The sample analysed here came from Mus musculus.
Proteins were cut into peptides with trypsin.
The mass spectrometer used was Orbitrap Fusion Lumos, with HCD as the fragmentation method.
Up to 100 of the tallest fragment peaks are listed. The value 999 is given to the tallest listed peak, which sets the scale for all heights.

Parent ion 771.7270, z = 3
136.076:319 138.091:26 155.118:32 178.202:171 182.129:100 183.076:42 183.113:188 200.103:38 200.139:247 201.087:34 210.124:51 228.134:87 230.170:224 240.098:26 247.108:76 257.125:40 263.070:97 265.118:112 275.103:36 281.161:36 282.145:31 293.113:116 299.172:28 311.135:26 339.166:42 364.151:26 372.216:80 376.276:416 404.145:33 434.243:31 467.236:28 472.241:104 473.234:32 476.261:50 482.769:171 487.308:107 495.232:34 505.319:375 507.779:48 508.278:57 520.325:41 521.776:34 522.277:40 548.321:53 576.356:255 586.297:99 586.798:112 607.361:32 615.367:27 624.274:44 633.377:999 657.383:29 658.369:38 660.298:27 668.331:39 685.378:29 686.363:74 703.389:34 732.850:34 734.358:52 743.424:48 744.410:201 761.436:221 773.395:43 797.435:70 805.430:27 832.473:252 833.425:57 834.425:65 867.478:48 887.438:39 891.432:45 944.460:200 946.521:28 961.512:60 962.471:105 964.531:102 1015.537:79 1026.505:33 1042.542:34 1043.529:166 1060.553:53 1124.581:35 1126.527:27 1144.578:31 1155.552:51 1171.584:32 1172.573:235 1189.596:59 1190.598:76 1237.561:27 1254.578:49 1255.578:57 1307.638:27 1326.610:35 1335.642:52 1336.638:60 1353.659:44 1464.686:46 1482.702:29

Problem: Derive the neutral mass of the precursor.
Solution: Taking the proton mass 1.00728 off the m/z and then multiplying by 3 gives 2312.159 Da.

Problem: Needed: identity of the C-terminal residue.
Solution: K, that is, lysine.

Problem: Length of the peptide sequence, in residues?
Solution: It has 20 residues.

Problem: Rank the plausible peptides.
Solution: QVAGPLHSNGVEYEAQGAEK[TMT6plex]
Estimated confidence: 99%
Lower-ranked matches: none in contention

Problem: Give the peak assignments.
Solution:
136.076 → Y immonium
183.076 → internal-EA-H2O
200.103 → internal-AQ
200.139 → a2
201.087 → internal-EA
210.124 → b2-H2O
228.134 → b2
230.170 → intact tag
257.125 → internal-AQG
265.118 → internal-EY-CO
275.103 → internal-EY-H2O
281.161 → b3-H2O
282.145 → b3-NH3
293.113 → internal-EY
299.172 → b3
339.166 → b4-NH3
364.151 → internal-YEA
372.216 → y5-H2O^2
376.276 → y1
472.241 → b10-H2O^2
487.308 → y2-H2O
505.319 → y2
521.776 → b11-H2O^2
522.277 → b11-H2O^2 M+1
548.321 → b6-H2O
576.356 → y3
586.297 → b12-H2O^2
586.798 → b12-H2O^2 M+1
615.367 → y4-H2O
633.377 → y4
685.378 → b7-H2O
686.363 → b7-NH3
703.389 → b7
743.424 → y5-H2O
744.410 → y5-NH3
761.436 → y5
773.395 → b8-NH3
832.473 → y6
887.438 → b9-NH3
944.460 → b10-NH3
961.512 → y7
1042.542 → b11-H2O
1043.529 → y18^2
1060.553 → b11
1124.581 → y8
1171.584 → b12-H2O
1172.573 → b12-NH3
1189.596 → b12
1190.598 → b12 M+1
1335.642 → b13-NH3
1336.638 → b13-NH3 M+1
1464.686 → b14-NH3

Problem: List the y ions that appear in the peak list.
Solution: y1, y2, y3, y4, y5, y6, y7, y8 and y18.